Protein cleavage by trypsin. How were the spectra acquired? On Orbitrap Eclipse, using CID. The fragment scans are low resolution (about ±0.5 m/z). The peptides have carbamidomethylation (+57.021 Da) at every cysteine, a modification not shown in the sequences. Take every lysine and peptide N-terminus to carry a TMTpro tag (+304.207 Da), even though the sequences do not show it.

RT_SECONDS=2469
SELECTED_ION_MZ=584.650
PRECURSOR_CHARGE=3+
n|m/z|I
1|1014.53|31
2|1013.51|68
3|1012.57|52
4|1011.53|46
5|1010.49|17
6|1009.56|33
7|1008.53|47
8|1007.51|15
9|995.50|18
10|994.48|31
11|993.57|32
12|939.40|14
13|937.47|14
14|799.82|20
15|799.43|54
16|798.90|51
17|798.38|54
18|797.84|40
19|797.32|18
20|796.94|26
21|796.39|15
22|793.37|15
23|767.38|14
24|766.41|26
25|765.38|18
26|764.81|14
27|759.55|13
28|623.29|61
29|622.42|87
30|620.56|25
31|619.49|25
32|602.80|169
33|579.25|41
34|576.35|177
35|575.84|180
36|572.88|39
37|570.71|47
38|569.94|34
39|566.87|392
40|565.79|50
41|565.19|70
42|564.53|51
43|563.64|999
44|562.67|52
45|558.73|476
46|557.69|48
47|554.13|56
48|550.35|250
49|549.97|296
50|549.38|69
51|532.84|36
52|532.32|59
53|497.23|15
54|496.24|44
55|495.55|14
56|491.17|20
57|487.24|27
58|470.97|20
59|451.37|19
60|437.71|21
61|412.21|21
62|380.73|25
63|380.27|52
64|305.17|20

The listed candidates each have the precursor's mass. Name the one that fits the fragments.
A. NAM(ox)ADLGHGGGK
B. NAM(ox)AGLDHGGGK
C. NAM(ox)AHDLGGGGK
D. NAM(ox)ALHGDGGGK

Option B. In terms of matched b and y ions, the counts are 8 for A, 10 for B, 5 for C and 5 for D.

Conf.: 0.99
Peak labels:
y9^2: 558.73
y4: 622.42
b8^2: 565.79
b7: 993.57
y6^2: 437.71